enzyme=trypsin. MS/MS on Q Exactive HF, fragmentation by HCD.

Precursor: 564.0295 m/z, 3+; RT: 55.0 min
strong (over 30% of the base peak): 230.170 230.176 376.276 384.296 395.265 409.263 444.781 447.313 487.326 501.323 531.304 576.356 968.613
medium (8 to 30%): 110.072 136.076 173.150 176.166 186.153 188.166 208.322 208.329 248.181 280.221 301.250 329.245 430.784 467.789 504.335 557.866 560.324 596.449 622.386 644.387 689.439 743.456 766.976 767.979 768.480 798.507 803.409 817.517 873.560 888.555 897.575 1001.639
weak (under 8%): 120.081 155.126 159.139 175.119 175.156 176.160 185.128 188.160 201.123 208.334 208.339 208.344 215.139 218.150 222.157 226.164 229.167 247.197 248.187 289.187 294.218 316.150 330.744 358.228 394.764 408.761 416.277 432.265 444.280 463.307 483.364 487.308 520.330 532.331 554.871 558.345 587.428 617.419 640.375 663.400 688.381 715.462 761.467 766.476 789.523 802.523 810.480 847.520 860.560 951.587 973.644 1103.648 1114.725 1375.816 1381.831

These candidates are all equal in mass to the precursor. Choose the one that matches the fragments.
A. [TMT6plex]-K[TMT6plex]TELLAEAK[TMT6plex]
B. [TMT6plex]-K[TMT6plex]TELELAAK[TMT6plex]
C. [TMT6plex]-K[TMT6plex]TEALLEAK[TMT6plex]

Answer: C, [TMT6plex]-K[TMT6plex]TEALLEAK[TMT6plex]. b and y ions with a match: 12 for A, 9 for B and 18 for C.

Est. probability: 99%
Assignments: 230.170 is cleaved tag, 294.218 is b(1)++, 376.276 is y(1), 409.263 is b(3)++, 444.781 is b(4)++, 447.313 is y(2), 501.323 is b(5)++, 557.866 is b(6)++, 558.345 is y(3)-H2O, 576.356 is y(3), 587.428 is b(1), 622.386 is b(7)++, 689.439 is y(4), 789.523 is a(3), 802.523 is y(5), 817.517 is b(3), 860.560 is a(4), 873.560 is y(6), 888.555 is b(4), 973.644 is a(5), 1001.639 is b(5), 1103.648 is y(8), 1114.725 is b(6)